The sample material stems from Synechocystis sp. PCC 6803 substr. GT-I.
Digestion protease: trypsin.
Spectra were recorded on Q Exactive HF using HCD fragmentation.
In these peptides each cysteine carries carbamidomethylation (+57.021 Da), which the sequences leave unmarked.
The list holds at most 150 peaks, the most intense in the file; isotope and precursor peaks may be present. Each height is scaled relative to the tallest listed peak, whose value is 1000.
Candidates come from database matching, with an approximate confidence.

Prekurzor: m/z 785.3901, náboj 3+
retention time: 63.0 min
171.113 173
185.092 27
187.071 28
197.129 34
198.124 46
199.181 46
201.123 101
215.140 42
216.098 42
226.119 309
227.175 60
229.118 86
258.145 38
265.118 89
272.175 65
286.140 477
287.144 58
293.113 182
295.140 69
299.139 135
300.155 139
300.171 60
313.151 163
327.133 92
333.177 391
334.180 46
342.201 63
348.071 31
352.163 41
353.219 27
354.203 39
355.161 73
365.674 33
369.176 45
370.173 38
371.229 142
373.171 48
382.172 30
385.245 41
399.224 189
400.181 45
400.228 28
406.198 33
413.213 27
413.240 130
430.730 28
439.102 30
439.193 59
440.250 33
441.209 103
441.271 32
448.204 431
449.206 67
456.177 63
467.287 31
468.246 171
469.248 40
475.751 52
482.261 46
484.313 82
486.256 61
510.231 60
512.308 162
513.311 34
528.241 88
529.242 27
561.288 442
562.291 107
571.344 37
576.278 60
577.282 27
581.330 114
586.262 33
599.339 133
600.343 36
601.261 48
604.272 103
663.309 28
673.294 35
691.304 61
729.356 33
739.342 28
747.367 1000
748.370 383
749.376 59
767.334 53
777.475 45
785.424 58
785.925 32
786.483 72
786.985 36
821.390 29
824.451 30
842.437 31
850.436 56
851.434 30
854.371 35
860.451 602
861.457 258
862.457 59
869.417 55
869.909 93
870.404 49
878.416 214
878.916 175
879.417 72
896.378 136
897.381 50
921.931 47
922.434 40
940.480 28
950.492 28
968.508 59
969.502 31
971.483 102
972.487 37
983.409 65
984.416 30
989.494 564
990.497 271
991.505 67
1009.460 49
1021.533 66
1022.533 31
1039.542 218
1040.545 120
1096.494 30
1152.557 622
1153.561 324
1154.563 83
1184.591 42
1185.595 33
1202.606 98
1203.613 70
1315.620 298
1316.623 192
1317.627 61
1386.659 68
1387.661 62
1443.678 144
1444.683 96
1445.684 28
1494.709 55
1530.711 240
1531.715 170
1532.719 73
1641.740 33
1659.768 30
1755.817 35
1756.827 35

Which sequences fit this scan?
VADLLSPQSGAYYEIWLDGEK
How sure: 99%

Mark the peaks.
333.18: y(3)
448.20: y(4)
561.29: y(5)
747.37: y(6)
860.45: y(7)
430.73: y(7)²⁺
989.49: y(8)
1152.56: y(9)
1315.62: y(10)
1386.66: y(11)
1443.68: y(12)
1530.71: y(13)
1755.82: y(15)
878.42: y(15)²⁺
921.93: y(16)²⁺
171.11: b(2)
286.14: b(3)
399.22: b(4)
512.31: b(5)
599.34: b(6)
824.45: b(8)
968.51: b(10)
1039.54: b(11)
1202.61: b(12)
1494.71: b(14)
729.36: y(6)-H2O
365.67: y(6)-NH3²⁺
842.44: y(7)-H2O
971.48: y(8)-H2O
1641.74: y(14)-NH3
869.42: y(15)-H2O²⁺
869.91: y(15)-NH3²⁺
581.33: b(6)-H2O
950.49: b(10)-H2O
1021.53: b(11)-H2O
1184.59: b(12)-H2O
258.15: a(3)
371.23: a(4)
484.31: a(5)
571.34: a(6)
185.09: int(SP)
187.07: int(AD)
198.12: int(PQ-CO)
199.18: int(LL-CO)
201.12: int(LS)
216.10: int(QS)
226.12: int(PQ)
227.18: int(LL)
229.12: int(DL)
265.12: int(YE-CO)
272.18: int(IW-CO)
293.11: int(YE)
295.14: int(SPQ-H2O)
299.14: int(YY-CO)
300.16: int(ADL)
300.17: int(IW)
313.15: int(SPQ)
327.13: int(YY)
342.20: int(DLL)
370.17: int(PQSG)
400.18: int(SPQS)
406.20: int(YEI)
413.24: int(ADLL)
441.21: int(PQSGA)
456.18: int(YYE)
604.27: int(PQSGAY)
287.14: b(3) isotope
334.18: y(3) isotope
400.23: b(4) isotope
449.21: y(4) isotope
513.31: b(5) isotope
562.29: y(5) isotope
600.34: b(6) isotope
748.37: y(6) isotope
749.38: y(6) 2nd isotope
861.46: y(7) isotope
862.46: y(7) 2nd isotope
870.40: y(15)-NH3²⁺ isotope
878.92: y(15)²⁺ isotope
879.42: y(15)²⁺ 2nd isotope
922.43: y(16)²⁺ isotope
972.49: y(8)-H2O isotope
990.50: y(8) isotope
991.51: y(8) 2nd isotope
1022.53: b(11)-H2O isotope
1040.55: b(11) isotope
1153.56: y(9) isotope
1154.56: y(9) 2nd isotope
1185.60: b(12)-H2O isotope
1203.61: b(12) isotope
1316.62: y(10) isotope
1317.63: y(10) 2nd isotope
1387.66: y(11) isotope
1444.68: y(12) isotope
1445.68: y(12) 2nd isotope
1531.72: y(13) isotope
1532.72: y(13) 2nd isotope
1756.83: y(15) isotope

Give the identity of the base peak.
The signal at m/z 747.367 corresponds to y(6), namely the last 6 residues (WLDGEK), charge 1+.